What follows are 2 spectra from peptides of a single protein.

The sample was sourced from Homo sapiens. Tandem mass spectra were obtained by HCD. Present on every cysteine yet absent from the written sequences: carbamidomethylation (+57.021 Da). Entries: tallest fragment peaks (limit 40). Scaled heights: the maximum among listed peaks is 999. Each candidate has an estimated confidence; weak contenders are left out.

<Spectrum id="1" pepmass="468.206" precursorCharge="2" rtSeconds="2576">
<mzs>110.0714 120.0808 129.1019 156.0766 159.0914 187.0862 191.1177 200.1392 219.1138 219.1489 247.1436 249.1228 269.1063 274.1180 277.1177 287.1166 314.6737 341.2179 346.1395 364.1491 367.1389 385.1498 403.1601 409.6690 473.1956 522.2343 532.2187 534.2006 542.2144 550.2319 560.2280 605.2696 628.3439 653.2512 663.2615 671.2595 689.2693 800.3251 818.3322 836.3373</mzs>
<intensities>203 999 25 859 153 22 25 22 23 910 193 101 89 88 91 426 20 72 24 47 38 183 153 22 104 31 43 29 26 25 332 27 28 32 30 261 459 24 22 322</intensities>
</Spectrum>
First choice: VFESWMH
Estimated confidence: 99%
Peaks accounted for: [(120.0808, "imm(F)"), (219.1489, "a_2"), (156.0766, "y_1"), (689.2693, "y_5"), (287.1166, "y_2"), (560.2280, "y_4"), (836.3373, "y_6"), (671.2595, "y_5-H2O"), (110.0714, "imm(H)"), (247.1436, "b_2"), (385.1498, "int ESW-H2O"), (159.0914, "imm(W)"), (403.1601, "int ESW"), (473.1956, "y_3"), (249.1228, "int FE-CO"), (277.1177, "int FE"), (269.1063, "y_2-H2O"), (274.1180, "int SW"), (364.1491, "int FES"), (534.2006, "int ESWM"), (542.2144, "y_4-H2O"), (550.2319, "int FESW"), (346.1395, "int FES-H2O"), (818.3322, "y_6-H2O"), (409.6690, "y_6-H2O^2")]

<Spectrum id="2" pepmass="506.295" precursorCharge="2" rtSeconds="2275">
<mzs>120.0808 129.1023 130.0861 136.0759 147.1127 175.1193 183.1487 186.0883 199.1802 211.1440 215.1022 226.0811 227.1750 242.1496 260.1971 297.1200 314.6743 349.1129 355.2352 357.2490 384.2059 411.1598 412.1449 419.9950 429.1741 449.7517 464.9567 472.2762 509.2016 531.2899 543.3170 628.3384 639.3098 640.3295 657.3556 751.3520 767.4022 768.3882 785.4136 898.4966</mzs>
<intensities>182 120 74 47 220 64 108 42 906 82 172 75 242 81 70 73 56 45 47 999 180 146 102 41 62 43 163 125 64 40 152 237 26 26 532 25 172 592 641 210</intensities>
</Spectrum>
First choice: LLQNADPLK
Estimated confidence: 99%
Peaks accounted for: [(357.2490, "y_3"), (199.1802, "a_2"), (785.4136, "y_7"), (768.3882, "y_7-NH3"), (657.3556, "y_6"), (227.1750, "b_2"), (147.1127, "y_1"), (898.4966, "y_8"), (384.2059, "y_7-H2O^2"), (767.4022, "y_7-H2O"), (543.3170, "y_5"), (472.2762, "y_4"), (129.1023, "y_1-H2O"), (183.1487, "int PL-CO"), (211.1440, "int PL"), (242.1496, "int LQ"), (130.0861, "y_1-NH3"), (260.1971, "y_2"), (429.1741, "int QNAD"), (355.2352, "b_3"), (449.7517, "y_8^2"), (186.0883, "int NA"), (640.3295, "y_6-NH3")]

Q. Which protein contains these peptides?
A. HLA class II histocompatibility antigen gamma chain (CD74, P04233).

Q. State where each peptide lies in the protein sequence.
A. LLQNADPLK (145-153), VFESWMH (180-186).

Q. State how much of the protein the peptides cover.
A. 5% of the protein: 16 of 296 residues.